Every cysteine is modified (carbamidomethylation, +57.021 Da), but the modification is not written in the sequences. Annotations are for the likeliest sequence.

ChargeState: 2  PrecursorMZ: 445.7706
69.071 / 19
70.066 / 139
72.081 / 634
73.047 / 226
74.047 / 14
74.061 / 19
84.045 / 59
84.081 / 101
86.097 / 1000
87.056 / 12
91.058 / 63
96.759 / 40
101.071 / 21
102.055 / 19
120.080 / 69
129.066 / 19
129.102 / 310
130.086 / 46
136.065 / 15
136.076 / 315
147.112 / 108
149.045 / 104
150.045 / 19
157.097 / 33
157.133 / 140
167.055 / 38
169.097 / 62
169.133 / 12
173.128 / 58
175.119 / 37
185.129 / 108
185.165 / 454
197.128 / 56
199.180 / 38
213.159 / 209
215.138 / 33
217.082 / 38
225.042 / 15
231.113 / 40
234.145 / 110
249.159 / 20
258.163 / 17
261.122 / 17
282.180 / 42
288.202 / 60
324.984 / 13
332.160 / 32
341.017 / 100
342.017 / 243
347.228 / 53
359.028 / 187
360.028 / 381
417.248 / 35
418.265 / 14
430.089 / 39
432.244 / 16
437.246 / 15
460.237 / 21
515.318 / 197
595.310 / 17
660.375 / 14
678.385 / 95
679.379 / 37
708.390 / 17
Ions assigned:
P immonium	70.066
V immonium	72.081
K-NH3 immonium	84.081
L/I immonium	86.097
y1-H2O	129.102
y1-NH3	130.086
Y immonium	136.076
y1	147.112
int AL-CO	157.133
int PA	169.097
int AL	185.129
a2	185.165
b2	213.159
y2	234.145
y5-H2O++	249.159
y5++	258.163
int YP	261.122
int PAL	282.180
int YPA	332.160
y3	347.228
y4	418.265
y5	515.318
y6-H2O	660.375
y6	678.385
ID: VLYPALSK
Estimated probability: 0.99
Lower-ranked matches: none in contention
Calculated mass: 889.5273 Da | Bond coverage: 6 of 7 | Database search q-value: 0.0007 | From protein: AB hydrolase-1 domain-containing protein (TRIADDRAFT_64238, B3S705) | Residues: 503-510 | Neutral mass: 889.527 Da

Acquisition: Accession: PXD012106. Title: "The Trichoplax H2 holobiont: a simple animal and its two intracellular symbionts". Taxon: Trichoplax sp. H2. The sample: material: whole animals. Peptides were produced with trypsin as the protease. MS instrument: Q Exactive | fragmentation: HCD.